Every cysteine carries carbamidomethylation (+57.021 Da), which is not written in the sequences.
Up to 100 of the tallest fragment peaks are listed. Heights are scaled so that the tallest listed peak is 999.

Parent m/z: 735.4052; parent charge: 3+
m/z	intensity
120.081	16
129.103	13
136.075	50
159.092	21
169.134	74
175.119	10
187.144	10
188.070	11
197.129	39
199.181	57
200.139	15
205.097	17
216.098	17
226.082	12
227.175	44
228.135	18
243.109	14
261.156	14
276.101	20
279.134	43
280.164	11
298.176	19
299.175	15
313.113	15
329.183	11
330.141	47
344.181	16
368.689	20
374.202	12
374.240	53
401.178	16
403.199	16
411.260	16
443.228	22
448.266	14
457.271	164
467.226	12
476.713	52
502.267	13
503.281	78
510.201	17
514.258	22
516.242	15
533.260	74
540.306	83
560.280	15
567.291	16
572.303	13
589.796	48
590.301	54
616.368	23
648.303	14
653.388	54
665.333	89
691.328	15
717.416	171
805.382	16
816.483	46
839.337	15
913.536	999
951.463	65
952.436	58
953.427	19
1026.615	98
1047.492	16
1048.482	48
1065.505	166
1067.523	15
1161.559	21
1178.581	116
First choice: LIM[+15.9949]QYASQNLIPVTLELGGK
Estimated confidence: 0.99
Also possible: none found
Calculated mass: 2203.1922 Da; Explained intensity: 81%; Backbone bonds with an ion: 13 of 19; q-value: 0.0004; Neutral mass: 2203.194 Da; Stretches of unproven order: M3-Q4, A6-Q8, G18-K20
Interpreted peaks: 129.103 is y1-H2O; 136.075 is immonium Y; 169.134 is int(PV-CO); 197.129 is int(PV); 199.181 is a2; 200.139 is int(NL-CO); 216.098 is int(SQ); 227.175 is b2; 228.135 is int(NL); 243.109 is int(QN); 261.156 is y3; 276.101 is int(M[+15.9949]Q); 280.164 is int(PVT-H2O); 298.176 is int(PVT); 330.141 is int(SQN); 344.181 is int(TLE); 374.240 is y4; 401.178 is int(ASQN); 411.260 is int(IPVT); 443.228 is int(SQNL); 448.266 is y9-H2O²⁺; 457.271 is y9²⁺; 502.267 is b4; 503.281 is y5; 510.201 is int(M[+15.9949]QYA); 540.306 is int(PVTLE); 616.368 is y6; 648.303 is b5-NH3; 653.388 is int(PVTLEL); 665.333 is b5; 717.416 is y7; 816.483 is y8; 913.536 is y9; 951.463 is b8; 1026.615 is y10; 1047.492 is b9-H2O; 1048.482 is b9-NH3; 1065.505 is b9; 1161.559 is b10-NH3; 1178.581 is b10

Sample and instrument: Digest: trypsin. Acquisition details: instrument Q Exactive, fragmentation HCD.